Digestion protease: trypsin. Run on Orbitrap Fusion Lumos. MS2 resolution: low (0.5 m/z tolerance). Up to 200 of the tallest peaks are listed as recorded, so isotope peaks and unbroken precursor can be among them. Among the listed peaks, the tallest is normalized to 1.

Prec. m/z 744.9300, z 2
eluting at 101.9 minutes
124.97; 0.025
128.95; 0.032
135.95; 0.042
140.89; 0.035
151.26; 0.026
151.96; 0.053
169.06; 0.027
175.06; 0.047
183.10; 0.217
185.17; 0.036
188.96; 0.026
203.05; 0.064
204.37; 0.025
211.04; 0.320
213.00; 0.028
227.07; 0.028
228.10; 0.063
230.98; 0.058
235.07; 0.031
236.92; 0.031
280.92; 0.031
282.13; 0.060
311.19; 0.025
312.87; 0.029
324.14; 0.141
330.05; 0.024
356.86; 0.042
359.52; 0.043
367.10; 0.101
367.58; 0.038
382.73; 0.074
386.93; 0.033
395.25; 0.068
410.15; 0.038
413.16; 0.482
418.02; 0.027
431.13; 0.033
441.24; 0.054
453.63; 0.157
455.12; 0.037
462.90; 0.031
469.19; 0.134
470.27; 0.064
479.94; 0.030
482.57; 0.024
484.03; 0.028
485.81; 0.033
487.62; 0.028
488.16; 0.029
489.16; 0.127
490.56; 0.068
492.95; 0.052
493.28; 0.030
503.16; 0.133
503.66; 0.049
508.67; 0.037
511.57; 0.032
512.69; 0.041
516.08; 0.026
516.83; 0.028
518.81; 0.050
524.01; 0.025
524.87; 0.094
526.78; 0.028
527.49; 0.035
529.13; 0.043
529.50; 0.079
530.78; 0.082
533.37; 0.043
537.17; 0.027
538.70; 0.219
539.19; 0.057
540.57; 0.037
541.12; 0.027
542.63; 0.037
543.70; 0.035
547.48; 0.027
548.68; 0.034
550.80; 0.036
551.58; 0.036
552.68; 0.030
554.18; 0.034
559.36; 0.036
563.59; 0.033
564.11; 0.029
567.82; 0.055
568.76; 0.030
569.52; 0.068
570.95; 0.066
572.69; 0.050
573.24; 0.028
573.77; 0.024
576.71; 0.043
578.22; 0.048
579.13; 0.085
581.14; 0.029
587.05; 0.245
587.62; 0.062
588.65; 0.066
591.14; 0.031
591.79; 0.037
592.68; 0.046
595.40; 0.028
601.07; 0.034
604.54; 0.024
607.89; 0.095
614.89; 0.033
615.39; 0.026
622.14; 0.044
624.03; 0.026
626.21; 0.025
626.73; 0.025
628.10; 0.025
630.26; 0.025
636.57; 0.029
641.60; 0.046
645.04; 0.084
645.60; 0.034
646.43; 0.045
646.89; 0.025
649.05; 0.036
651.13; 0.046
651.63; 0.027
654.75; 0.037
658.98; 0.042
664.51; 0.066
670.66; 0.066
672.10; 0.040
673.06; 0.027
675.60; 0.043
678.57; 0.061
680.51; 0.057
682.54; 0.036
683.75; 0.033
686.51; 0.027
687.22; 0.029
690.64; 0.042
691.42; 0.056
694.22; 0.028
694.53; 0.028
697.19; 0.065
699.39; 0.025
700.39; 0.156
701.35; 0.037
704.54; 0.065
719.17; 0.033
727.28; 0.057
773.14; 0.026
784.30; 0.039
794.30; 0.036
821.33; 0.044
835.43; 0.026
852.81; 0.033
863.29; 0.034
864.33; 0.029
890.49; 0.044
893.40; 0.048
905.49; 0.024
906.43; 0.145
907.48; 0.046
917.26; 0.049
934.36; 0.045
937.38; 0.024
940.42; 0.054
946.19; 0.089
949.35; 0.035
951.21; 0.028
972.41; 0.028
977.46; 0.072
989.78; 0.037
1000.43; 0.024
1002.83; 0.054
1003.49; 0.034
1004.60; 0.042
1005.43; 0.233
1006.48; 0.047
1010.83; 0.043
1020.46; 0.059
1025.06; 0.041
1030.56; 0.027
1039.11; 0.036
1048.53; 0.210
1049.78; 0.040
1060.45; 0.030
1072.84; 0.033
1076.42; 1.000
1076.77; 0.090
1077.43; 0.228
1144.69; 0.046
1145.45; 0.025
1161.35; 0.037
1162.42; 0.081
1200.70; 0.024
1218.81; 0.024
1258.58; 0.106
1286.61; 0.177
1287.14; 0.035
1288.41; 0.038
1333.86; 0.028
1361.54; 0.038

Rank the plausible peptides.
AAIGRPPENVAPLLA [0.99]

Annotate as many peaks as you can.
m/z 124.97: b2-H2O
m/z 203.05: y2
m/z 228.10: a3
m/z 413.16: y4
m/z 441.24: a5
m/z 453.63: b9^2
m/z 469.19: b5
m/z 503.16: b10^2
m/z 538.70: b11^2
m/z 700.39: b14^2 or y14-H2O^2
m/z 906.43: b9
m/z 907.48: b9 iso1
m/z 1005.43: b10
m/z 1006.48: b10 iso1
m/z 1020.46: y10
m/z 1048.53: a11
m/z 1076.42: b11
m/z 1258.58: a13
m/z 1286.61: b13